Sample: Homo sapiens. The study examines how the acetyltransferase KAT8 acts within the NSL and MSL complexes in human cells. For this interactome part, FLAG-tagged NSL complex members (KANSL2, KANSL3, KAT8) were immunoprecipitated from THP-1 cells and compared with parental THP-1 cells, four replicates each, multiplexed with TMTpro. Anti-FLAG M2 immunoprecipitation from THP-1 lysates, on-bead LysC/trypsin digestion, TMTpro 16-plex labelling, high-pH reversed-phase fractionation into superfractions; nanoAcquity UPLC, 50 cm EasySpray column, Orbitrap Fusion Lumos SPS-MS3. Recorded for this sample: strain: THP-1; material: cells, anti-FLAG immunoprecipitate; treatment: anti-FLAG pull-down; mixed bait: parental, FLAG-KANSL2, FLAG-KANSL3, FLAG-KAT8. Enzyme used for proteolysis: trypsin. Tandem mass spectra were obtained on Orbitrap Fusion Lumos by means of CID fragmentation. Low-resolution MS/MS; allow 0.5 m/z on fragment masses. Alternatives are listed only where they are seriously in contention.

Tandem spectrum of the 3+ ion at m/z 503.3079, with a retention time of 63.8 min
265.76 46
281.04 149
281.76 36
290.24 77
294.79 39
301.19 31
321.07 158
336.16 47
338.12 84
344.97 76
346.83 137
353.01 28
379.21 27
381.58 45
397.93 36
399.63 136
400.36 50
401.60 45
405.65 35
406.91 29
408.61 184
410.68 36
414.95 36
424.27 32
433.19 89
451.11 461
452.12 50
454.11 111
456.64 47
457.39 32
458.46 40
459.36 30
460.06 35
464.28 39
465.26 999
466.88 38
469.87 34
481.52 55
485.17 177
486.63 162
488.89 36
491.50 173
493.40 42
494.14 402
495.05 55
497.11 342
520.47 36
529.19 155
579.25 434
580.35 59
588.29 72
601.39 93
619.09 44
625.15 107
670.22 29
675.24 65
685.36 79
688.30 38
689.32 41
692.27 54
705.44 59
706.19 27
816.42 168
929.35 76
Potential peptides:
- (+304.21)-QPASQLQK(+304.21), confident, 99%
PTMs: a TMTpro tag on the N-terminus and a TMTpro tag on K8; Elemental formula: C54[13C]14H116N14[15N]4O19; Share of listed intensity explained: 54%; Protein: MICOS complex subunit MIC60 (IMMT, Q16891); Residues: 123-130; Residues whose order the peaks leave open: P2-A3
Labelled peaks: 451.11 (y1 +K(+304.21)), 579.25 (y2 +Q), 692.27 (y3 +L), 346.83 (y3(2+)), 410.68 (y4(2+) +Q), 454.11 (y5(2+) +S), 433.19 (b1 +(+304.21)-Q), 601.39 (b3 +PA), 688.30 (b4 +S), 816.42 (b5 +Q), 408.61 (b5(2+)), 929.35 (b6 +L), 465.26 (b6(2+)), 399.63 (b5-18(2+)), 529.19 (b7(2+) or y7-18(2+)), 497.11 (p-18(3+)), 452.12 (y1 13C), 580.35 (y2 13C)